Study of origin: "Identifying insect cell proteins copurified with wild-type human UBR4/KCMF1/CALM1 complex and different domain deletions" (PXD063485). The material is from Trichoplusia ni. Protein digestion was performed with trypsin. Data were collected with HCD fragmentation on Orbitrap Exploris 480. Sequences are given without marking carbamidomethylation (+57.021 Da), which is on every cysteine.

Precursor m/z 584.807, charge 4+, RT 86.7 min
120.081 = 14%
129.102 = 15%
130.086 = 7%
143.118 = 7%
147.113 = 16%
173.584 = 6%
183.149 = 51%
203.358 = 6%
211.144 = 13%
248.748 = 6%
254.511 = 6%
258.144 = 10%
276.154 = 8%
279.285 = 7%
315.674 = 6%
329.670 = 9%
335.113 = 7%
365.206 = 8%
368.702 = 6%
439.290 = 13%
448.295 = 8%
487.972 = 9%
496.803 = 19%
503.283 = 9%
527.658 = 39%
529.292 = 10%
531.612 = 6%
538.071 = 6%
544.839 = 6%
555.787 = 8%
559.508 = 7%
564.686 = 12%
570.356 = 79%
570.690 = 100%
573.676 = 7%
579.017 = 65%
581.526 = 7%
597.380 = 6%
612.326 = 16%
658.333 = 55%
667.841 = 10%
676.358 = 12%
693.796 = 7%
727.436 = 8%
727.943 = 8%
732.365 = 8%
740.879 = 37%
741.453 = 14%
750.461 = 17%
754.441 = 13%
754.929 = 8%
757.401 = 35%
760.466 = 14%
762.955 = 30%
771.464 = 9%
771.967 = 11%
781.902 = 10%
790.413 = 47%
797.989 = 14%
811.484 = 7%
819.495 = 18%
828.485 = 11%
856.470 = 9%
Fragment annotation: 147.113: y1, 276.154: y2, 503.283: y4, 555.787: y9 2+, 612.326: y10 2+, 676.358: y11 2+, 740.879: y12 2+, 790.413: y13 2+, 529.292: b4, 658.333: b5, 329.670: b5 2+, 757.401: b6, 856.470: b7, 129.102: y1-H2O, 130.086: y1-NH3, 258.144: y2-H2O, 667.841: y11-NH3 2+, 732.365: y12-NH3 2+, 781.902: y13-NH3 2+
Sequences that fit:
1. MRLQEVVEQLARQHDNLEK	0.99
Cleavages seen: 10 of 18 | Protein: Oxysterol-binding protein 1 isoform X1 (LOC113496964, A0A7E5VVM3) | Position in protein: 230-248 | Species: Trichoplusia ni | Order not fixed by the main ion series: M1-Q4, A11-D15, N16-L17